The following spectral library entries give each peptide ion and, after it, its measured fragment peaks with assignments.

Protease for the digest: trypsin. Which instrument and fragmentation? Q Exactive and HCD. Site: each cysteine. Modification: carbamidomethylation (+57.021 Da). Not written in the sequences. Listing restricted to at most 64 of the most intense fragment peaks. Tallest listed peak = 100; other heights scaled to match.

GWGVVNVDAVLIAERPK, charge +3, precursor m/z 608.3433
* ion 129.102: 14 (y1-18)
* ion 130.065: 14
* ion 132.080: 30
* ion 136.075: 23
* ion 147.112: 6 (y1)
* ion 157.133: 6
* ion 159.091: 6 (imm. W)
* ion 170.059: 5
* ion 175.118: 15
* ion 184.071: 9
* ion 185.128: 6
* ion 186.123: 7
* ion 187.086: 22
* ion 201.122: 12
* ion 204.133: 16
* ion 214.117: 12
* ion 216.112: 38 (a2)
* ion 231.112: 14
* ion 235.143: 12
* ion 244.108: 35 (b2)
* ion 244.163: 5 (y2)
* ion 259.107: 18
* ion 301.129: 13 (b3)
* ion 372.200: 6
* ion 388.149: 32
* ion 400.186: 7
* ion 400.266: 5 (y3)
* ion 401.213: 50
* ion 418.201: 7
* ion 501.231: 5
* ion 507.232: 6
* ion 516.239: 20
* ion 521.791: 7
* ion 531.287: 21
* ion 570.252: 10
* ion 585.251: 12
* ion 588.261: 7
* ion 589.750: 11
* ion 590.244: 25
* ion 598.756: 41
* ion 599.249: 100
* ion 600.344: 27 (y5)
* ion 605.857: 5 (y11^2+)
* ion 629.321: 23
* ion 630.353: 12
* ion 662.879: 14 (y12^2+)
* ion 711.316: 14
* ion 712.417: 26 (y13^2+)
* ion 713.425: 29 (y6)
* ion 716.354: 58
* ion 761.946: 5 (y14^2+)
* ion 782.352: 14
* ion 790.458: 41 (y15^2+)
* ion 826.511: 30 (y7)
* ion 829.439: 13
* ion 846.443: 5
* ion 925.583: 11 (y8)
* ion 942.456: 13
* ion 994.364: 5
* ion 996.616: 10 (y9)
* ion 1013.502: 11
* ion 1111.645: 23 (y10)
* ion 1210.711: 5 (y11)
* ion 1324.763: 6 (y12)
Conf.: secure, 99%

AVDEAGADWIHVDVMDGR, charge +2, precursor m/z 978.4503
* ion 136.075: 6
* ion 143.117: 7 (a2)
* ion 171.112: 5 (b2)
* ion 175.118: 14 (y1)
* ion 183.076: 7
* ion 200.102: 16 (int AGA)
* ion 232.140: 33 (y2)
* ion 245.075: 7 (int DE)
* ion 271.139: 15
* ion 276.166: 6
* ion 286.138: 9 (b3)
* ion 314.097: 5
* ion 316.112: 8 (int DEA)
* ion 332.107: 11
* ion 390.167: 8
* ion 403.183: 5
* ion 415.181: 8 (b4)
* ion 431.175: 5
* ion 478.205: 9 (y4)
* ion 577.276: 18 (y5)
* ion 578.340: 6
* ion 614.280: 7 (b7)
* ion 673.324: 8
* ion 692.299: 22 (y6)
* ion 711.899: 46
* ion 729.301: 10 (b8)
* ion 735.842: 10 (y13^2+)
* ion 761.436: 8
* ion 771.356: 11 (y14^2+)
* ion 781.857: 6
* ion 791.368: 17 (y7)
* ion 798.358: 5
* ion 816.422: 9
* ion 835.878: 9 (y15^2+)
* ion 893.392: 15 (y16^2+)
* ion 915.370: 8
* ion 917.470: 5
* ion 917.976: 15
* ion 926.982: 100
* ion 928.425: 50 (y8)
* ion 960.462: 6
* ion 961.453: 7
* ion 969.010: 5
* ion 969.442: 13 (p-18^2+)
* ion 989.540: 20
* ion 1028.463: 7 (b10)
* ion 1041.510: 18 (y9)
* ion 1060.587: 7
* ion 1165.522: 10 (b11)
* ion 1175.597: 6
* ion 1176.600: 6
* ion 1212.657: 9
* ion 1227.589: 18 (y10)
* ion 1246.050: 5
* ion 1264.591: 7 (b12)
* ion 1342.620: 16 (y11)
* ion 1379.611: 7 (b13)
* ion 1413.655: 6 (y12)
* ion 1422.791: 27
* ion 1423.777: 6
* ion 1470.674: 17 (y13)
* ion 1478.681: 5 (b14)
* ion 1541.722: 7 (y14)
* ion 1724.753: 9 (b16)
Conf.: secure, 99%